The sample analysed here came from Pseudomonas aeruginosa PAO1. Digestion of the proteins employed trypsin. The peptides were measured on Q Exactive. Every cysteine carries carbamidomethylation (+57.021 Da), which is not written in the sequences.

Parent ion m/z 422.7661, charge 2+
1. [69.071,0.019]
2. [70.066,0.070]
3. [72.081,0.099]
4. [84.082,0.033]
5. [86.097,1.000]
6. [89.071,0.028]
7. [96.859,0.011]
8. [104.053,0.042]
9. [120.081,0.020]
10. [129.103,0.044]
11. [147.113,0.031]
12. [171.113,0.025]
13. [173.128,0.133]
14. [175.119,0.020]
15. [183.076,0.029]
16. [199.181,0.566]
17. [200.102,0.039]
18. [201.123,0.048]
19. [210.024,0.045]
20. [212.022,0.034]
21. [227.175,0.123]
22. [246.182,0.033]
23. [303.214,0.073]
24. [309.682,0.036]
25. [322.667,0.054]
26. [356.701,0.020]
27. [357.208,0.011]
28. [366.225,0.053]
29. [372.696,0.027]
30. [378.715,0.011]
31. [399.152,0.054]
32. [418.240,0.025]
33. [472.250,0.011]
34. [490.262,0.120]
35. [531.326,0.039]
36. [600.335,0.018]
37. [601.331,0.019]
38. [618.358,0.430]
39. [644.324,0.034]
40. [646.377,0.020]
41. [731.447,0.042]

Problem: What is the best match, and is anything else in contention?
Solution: IISIDRK
Confidence: firm, 99%
Alternatives: n/a

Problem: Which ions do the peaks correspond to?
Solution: [(84.08, "K-NH3 immonium"), (86.10, "L/I immonium"), (129.10, "y1-H2O"), (147.11, "y1"), (173.13, "internal IS-CO"), (199.18, "a2"), (201.12, "internal IS"), (227.18, "b2"), (303.21, "y2"), (309.68, "y5++"), (366.23, "y6++"), (418.24, "y3"), (472.25, "internal SIDR"), (531.33, "y4"), (601.33, "y5-NH3"), (618.36, "y5"), (731.45, "y6")]

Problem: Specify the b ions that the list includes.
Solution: b2.

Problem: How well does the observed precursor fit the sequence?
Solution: A theoretical m/z of 422.7662 puts the error at -0.2 ppm.